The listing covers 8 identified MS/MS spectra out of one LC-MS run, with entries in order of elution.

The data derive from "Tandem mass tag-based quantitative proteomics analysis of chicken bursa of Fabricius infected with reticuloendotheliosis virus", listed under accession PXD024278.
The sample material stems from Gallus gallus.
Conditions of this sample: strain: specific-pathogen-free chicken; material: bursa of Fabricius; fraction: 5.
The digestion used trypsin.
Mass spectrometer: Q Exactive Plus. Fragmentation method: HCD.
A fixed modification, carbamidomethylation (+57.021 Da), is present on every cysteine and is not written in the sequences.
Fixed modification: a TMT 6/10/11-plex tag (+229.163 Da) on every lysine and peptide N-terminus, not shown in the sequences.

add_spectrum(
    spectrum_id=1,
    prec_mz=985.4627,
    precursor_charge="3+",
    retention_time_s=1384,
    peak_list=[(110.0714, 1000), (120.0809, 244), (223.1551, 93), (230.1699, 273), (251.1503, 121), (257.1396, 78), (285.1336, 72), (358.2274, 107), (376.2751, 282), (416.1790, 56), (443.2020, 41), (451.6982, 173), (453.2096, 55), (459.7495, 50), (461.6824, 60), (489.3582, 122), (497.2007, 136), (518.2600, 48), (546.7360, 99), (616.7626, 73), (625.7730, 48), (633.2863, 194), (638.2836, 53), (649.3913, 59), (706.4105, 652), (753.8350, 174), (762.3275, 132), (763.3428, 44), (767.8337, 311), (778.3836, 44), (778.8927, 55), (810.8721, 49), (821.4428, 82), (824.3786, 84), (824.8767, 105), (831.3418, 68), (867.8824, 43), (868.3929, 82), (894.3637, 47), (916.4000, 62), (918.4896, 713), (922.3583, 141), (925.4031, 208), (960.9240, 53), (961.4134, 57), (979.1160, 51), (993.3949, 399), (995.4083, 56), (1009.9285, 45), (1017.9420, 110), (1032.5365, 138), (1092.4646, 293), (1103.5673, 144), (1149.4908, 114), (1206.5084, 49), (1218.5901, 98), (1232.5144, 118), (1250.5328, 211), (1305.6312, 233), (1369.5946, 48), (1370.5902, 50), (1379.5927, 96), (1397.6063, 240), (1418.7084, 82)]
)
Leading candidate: QCDECAVGTFHLSDANPDGCLK with an M+2 precursor
Conf.: very high
Also possible: none close
Explained intensity: 84%
Stretches of unproven order: none
Peak identities:
110.0714 immonium H
918.4896 y(6)
706.4105 y(4)
993.3949 b(6)
767.8337 b(11)²⁺
1092.4646 b(7)
376.2751 y(1)
230.1699 whole tag
120.0809 immonium F
1397.6063 b(10)
1305.6312 y(10)
1250.5328 b(9)
925.4031 b(14)²⁺
633.2863 b(3)
1103.5673 y(8)
922.3583 b(5)
1032.5365 y(7)
762.3275 b(4)
489.3582 y(2)
251.1503 int. HL
1232.5144 b(20)²⁺
1149.4908 b(8)
1017.9420 b(16)²⁺
358.2274 b(1)
824.8767 b(12)²⁺ M+1
1218.5901 y(9)
1379.5927 b(10)-H2O
223.1551 int. HL-CO
824.3786 b(12)²⁺
821.4428 y(5)
1418.7084 y(11)
257.1396 int. FH-CO
285.1336 int. FH
916.4000 b(14)-H2O²⁺
649.3913 y(3)
453.2096 int. HLSD
960.9240 b(15)²⁺
979.1160 prec-NH3³⁺
459.7495 y(6)²⁺
518.2600 b(2)
894.3637 a(5)
778.3836 y(12)²⁺
867.8824 b(13)²⁺
443.2020 int. GTFH

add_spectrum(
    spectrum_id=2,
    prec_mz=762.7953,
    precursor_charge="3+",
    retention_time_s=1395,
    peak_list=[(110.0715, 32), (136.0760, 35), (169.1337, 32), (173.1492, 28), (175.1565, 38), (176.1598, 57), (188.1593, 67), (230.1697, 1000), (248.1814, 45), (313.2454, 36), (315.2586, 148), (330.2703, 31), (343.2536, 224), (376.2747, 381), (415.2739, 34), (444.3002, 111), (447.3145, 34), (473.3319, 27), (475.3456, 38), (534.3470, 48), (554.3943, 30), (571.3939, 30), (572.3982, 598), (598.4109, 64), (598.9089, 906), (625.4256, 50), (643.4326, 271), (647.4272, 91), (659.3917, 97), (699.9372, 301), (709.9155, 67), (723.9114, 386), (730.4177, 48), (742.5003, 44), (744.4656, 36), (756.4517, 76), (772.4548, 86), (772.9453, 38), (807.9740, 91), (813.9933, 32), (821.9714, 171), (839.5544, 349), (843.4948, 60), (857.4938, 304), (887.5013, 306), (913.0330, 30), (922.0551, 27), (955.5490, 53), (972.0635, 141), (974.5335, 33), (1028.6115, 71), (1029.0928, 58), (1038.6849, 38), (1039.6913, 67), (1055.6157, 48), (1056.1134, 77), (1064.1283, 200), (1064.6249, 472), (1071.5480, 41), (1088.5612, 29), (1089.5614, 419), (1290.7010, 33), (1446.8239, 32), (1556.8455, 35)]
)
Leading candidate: LTQSLDSDKPVAPVK with an M+1 precursor
Conf.: very high
Also possible: none close
Explained intensity: 74%
Species: Gallus gallus
Stretches of unproven order: Q3-S4, L5-D6
Peak identities:
230.1697 whole tag
598.9089 y(7)²⁺
572.3982 y(3)
1089.5614 b(8)
723.9114 b(9)²⁺
376.2747 y(1)
839.5544 y(6)
887.5013 b(6)
857.4938 b(12)²⁺
699.9372 y(9)²⁺
643.4326 y(4)
343.2536 b(1)
821.9714 b(11)²⁺
315.2586 a(1)
972.0635 y(14)²⁺
444.3002 b(2)
659.3917 b(4)
756.4517 prec-H2O³⁺
955.5490 b(14)²⁺
625.4256 y(4)-H2O
742.5003 y(5)
1071.5480 b(8)-H2O
475.3456 y(2)
974.5335 b(7)
813.9933 y(11)²⁺
1446.8239 b(9)
913.0330 y(13)-NH3²⁺

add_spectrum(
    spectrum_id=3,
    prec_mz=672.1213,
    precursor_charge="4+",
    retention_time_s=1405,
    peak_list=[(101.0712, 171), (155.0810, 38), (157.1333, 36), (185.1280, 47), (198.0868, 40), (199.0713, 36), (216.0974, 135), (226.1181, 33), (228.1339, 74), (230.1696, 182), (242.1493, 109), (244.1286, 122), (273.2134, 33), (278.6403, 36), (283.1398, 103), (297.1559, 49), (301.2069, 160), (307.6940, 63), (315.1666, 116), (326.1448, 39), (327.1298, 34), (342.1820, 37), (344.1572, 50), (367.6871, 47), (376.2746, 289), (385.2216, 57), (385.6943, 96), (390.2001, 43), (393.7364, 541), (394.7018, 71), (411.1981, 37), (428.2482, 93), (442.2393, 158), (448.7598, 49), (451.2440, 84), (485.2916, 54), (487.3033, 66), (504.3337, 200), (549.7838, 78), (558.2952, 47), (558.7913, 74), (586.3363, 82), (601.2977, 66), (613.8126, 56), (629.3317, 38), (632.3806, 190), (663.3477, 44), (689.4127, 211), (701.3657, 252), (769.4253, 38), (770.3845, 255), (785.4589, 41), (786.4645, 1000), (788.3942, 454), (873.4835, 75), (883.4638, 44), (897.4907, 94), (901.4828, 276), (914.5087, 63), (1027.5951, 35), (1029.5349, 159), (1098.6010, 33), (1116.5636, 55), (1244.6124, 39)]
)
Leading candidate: APSTDSLQSQVSGVALQPGQQK with an M+1 precursor
Conf.: very high
Also possible: none close
Explained intensity: 82%
Species: Gallus gallus
Stretches of unproven order: P2-S3, V11-A15
Peak identities:
786.4645 y(5)
393.7364 y(5)²⁺
788.3942 b(6)
376.2746 y(1)
901.4828 b(7)
770.3845 b(6)-H2O
701.3657 b(5)
689.4127 y(4)
504.3337 y(2)
632.3806 y(3)
230.1696 whole tag
101.0712 immonium Q
301.2069 b(1)
1029.5349 b(8)
216.0974 int. QS
244.1286 int. VSG
315.1666 int. SQV
242.1493 int. LQ
283.1398 int. QPG
897.4907 y(6)-NH3
586.3363 b(4)
873.4835 a(7)
228.1339 int. QV
487.3033 y(2)-NH3
914.5087 y(6)
385.2216 y(5)-NH3²⁺
1116.5636 b(9)
485.2916 b(3)
344.1572 int. QSQ
297.1559 int. SQV-H2O
185.1280 int. AL
883.4638 b(7)-H2O
198.0868 int. QS-H2O
1244.6124 b(10)
326.1448 int. QSQ-H2O
155.0810 int. PG
411.1981 int. QPGQ
157.1333 int. AL-CO
1027.5951 y(7)
273.2134 a(1)
226.1181 int. QP

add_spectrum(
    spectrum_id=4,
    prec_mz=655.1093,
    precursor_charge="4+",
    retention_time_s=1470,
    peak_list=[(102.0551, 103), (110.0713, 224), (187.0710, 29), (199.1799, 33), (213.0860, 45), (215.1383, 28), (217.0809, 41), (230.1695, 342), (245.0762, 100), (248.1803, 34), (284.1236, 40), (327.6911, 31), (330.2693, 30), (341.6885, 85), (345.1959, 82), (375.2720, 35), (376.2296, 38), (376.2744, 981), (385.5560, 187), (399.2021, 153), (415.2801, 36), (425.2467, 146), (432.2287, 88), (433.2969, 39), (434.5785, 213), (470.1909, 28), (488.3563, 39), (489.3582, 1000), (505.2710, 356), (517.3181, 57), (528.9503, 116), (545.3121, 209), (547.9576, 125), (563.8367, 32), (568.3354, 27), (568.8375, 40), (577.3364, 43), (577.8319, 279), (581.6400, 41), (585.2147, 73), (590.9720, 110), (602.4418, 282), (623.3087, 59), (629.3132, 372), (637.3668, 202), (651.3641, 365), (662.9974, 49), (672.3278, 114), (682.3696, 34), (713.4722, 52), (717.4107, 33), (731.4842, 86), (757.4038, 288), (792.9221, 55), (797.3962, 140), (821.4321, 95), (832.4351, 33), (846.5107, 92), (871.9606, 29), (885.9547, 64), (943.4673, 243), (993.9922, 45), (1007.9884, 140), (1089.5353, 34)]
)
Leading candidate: DSLHDKFPDAGEDELLK with an M+1 precursor
Conf.: very high
Also possible: none close
Explained intensity: 87%
Species: Gallus gallus
Stretches of unproven order: P8-D9
Peak identities:
489.3582 y(2)
376.2744 y(1)
629.3132 b(13)³⁺
651.3641 b(7)²⁺
505.2710 b(9)³⁺
230.1695 whole tag
757.4038 b(9)²⁺
602.4418 y(3)
577.8319 b(6)²⁺
943.4673 b(13)²⁺
110.0713 immonium H
434.5785 b(7)³⁺
545.3121 b(3)
385.5560 b(6)³⁺
399.2021 b(5)²⁺
1007.9884 b(14)²⁺
797.3962 b(5)
547.9576 b(11)³⁺
528.9503 b(10)³⁺
672.3278 b(14)³⁺
590.9720 b(12)³⁺
102.0551 immonium E
245.0762 int. ED
821.4321 b(11)²⁺
846.5107 y(5)
432.2287 b(2)
731.4842 y(4)
341.6885 b(4)²⁺
345.1959 b(1)
585.2147 int. PDAGED
885.9547 b(12)²⁺
517.3181 a(3)
792.9221 b(10)²⁺
713.4722 y(4)-H2O
213.0860 int. PD
217.0809 int. ED-CO
284.1236 int. PDA
682.3696 b(4)
717.4107 int. DKFP
187.0710 int. DA

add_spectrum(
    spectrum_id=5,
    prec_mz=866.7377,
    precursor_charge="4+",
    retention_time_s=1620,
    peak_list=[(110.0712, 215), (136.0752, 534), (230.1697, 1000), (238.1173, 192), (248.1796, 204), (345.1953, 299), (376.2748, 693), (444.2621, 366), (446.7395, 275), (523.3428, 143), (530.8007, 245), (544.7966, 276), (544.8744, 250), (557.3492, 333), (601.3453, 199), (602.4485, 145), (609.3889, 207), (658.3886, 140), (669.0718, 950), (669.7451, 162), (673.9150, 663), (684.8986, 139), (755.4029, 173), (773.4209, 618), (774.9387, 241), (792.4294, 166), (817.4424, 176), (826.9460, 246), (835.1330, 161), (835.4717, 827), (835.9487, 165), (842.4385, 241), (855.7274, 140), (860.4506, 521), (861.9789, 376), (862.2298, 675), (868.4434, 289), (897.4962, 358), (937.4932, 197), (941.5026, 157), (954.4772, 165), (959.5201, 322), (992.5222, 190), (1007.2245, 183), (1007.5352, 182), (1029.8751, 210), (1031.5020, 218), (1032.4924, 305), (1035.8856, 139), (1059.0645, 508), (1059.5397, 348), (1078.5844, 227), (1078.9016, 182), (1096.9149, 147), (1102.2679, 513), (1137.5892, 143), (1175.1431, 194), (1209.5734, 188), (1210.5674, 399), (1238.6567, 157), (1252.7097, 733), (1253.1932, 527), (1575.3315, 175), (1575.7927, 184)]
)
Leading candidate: DVITDSVPSAEDKVSDEEKELIK with an M+1 precursor
Conf.: very high
Also possible: none close
Explained intensity: 57%
Species: Gallus gallus
Stretches of unproven order: P8-D12, K13-V14, S15-D16, K19-E20
Peak identities:
230.1697 whole tag
669.0718 y(11)³⁺
835.4717 y(16)³⁺
1252.7097 y(16)²⁺
376.2748 y(1)
862.2298 prec-NH3⁴⁺
673.9150 y(7)²⁺
773.4209 b(5)
860.4506 b(6)
1059.0645 b(16)²⁺
861.9789 prec-H2O⁴⁺
444.2621 b(2)
897.4962 y(18)³⁺
557.3492 b(3)
959.5201 b(7)
345.1953 b(1)
544.8744 y(5)²⁺
842.4385 b(6)-H2O
774.9387 y(9)²⁺
1029.8751 b(22)³⁺
609.3889 y(6)²⁺
992.5222 b(15)-H2O²⁺
1007.2245 y(21)³⁺
755.4029 b(5)-H2O
941.5026 b(7)-H2O
602.4485 y(3)
658.3886 b(4)

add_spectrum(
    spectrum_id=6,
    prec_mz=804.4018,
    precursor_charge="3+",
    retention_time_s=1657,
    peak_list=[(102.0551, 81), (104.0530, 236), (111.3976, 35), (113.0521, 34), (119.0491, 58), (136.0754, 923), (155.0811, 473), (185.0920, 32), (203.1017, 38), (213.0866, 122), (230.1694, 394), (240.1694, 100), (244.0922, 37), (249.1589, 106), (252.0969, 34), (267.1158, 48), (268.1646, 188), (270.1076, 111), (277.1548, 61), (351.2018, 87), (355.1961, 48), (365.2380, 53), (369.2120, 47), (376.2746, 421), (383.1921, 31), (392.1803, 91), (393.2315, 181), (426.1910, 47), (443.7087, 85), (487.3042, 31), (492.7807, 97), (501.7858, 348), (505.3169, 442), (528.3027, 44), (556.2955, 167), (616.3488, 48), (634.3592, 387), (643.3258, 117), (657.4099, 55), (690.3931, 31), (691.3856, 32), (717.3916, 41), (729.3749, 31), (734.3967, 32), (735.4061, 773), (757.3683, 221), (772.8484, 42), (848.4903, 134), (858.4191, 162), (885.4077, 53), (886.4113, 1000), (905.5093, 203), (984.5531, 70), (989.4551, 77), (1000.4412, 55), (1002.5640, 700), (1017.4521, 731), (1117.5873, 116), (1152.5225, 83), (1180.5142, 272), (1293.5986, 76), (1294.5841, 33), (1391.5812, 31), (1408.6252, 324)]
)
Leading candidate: YYSNEMYLDPGLTEEK with an M+1 precursor
Conf.: very high
Also possible: none close
Explained intensity: 91%
Stretches of unproven order: none
Peak identities:
886.4113 b(5)
136.0754 immonium Y
735.4061 y(4)
1017.4521 b(6)
1002.5640 y(7)
155.0811 int. PG
505.3169 y(2)
376.2746 y(1)
230.1694 whole tag
634.3592 y(3)
501.7858 y(7)²⁺
1408.6252 b(9)
1180.5142 b(7)
104.0530 immonium M
757.3683 b(4)
905.5093 y(6)
268.1646 int. PGL
393.2315 b(1)
556.2955 b(2)
858.4191 a(5)
848.4903 y(5)
213.0866 int. DP
643.3258 b(3)
1117.5873 y(8)
270.1076 int. DPG
249.1589 int. YL-CO
492.7807 y(7)-H2O²⁺
392.1803 int. YLD
1152.5225 a(7)
102.0551 immonium E
989.4551 a(6)
1293.5986 b(8)
984.5531 y(7)-H2O
277.1548 int. YL
365.2380 a(1)
616.3488 y(3)-H2O
369.2120 int. PGLT
528.3027 a(2)
717.3916 y(4)-H2O
244.0922 int. NE
185.0920 int. DP-CO
729.3749 a(4)
383.1921 int. LDPG
487.3042 y(2)-H2O

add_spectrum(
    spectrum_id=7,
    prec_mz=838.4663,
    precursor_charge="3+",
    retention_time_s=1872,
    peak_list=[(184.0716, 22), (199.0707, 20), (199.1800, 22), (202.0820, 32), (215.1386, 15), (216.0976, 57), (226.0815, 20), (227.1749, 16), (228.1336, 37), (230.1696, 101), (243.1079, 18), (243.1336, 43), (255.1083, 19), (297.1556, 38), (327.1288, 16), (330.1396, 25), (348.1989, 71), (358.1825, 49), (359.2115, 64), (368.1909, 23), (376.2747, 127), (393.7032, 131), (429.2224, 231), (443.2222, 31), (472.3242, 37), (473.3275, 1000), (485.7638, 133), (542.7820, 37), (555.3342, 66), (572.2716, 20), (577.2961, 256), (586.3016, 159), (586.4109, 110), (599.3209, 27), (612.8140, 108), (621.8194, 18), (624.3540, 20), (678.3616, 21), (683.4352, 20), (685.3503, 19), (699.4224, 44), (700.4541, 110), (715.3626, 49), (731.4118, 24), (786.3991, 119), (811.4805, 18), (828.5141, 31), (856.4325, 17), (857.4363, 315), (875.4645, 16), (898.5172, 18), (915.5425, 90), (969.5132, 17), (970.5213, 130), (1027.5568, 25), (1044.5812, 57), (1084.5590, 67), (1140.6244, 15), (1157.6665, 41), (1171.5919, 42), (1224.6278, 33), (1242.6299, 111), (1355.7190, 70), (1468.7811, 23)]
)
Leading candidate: EPVCAALNSAILESQNLPK with an M+1 precursor
Conf.: very high
Also possible: none close
Explained intensity: 65%
Species: Gallus gallus
Stretches of unproven order: P2-V3
Peak identities:
473.3275 y(2)
857.4363 b(6)
970.5213 b(7)
376.2747 y(1)
786.3991 b(5)
1242.6299 b(10)
700.4541 y(4)
586.4109 y(3)
230.1696 whole tag
915.5425 y(6)
1355.7190 b(11)
1084.5590 b(8)
555.3342 b(3)
359.2115 b(1)
1044.5812 y(7)
216.0976 int. SQ
715.3626 b(4)
243.1336 int. LE
1171.5919 b(9)
1157.6665 y(8)
228.1336 int. LN
1224.6278 b(10)-H2O
202.0820 int. NS
443.2222 int. SQNL
828.5141 y(5)
330.1396 int. SQN
1027.5568 y(7)-NH3
184.0716 int. NS-H2O
199.1800 int. IL-CO
243.1079 int. QN
811.4805 y(5)-NH3
898.5172 y(6)-NH3
227.1749 int. IL
215.1386 int. LE-CO

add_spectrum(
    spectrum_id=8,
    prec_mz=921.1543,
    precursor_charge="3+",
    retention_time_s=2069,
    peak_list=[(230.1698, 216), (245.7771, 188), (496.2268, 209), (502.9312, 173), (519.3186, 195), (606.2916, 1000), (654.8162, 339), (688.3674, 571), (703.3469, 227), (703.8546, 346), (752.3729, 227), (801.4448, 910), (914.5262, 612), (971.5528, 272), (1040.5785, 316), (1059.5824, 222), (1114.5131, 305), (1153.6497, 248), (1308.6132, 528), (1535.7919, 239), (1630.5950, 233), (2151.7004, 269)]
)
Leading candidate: SLEEILGSISPPPPPAMTNEAGAPR with an M+1 precursor
Conf.: high
Also possible: none close
Explained intensity: 75%
Species: Gallus gallus
Stretches of unproven order: S1-E4, S8-P11, P15-R25
Peak identities:
606.2916 y(12)²⁺
801.4448 b(5)
914.5262 b(6)
688.3674 b(4)
1308.6132 y(13)
703.8546 y(14)²⁺ M+1
654.8162 y(13)²⁺
1040.5785 b(8)-H2O
1114.5131 y(11)
971.5528 b(7)
1153.6497 b(9)-H2O
703.3469 y(14)²⁺
230.1698 whole tag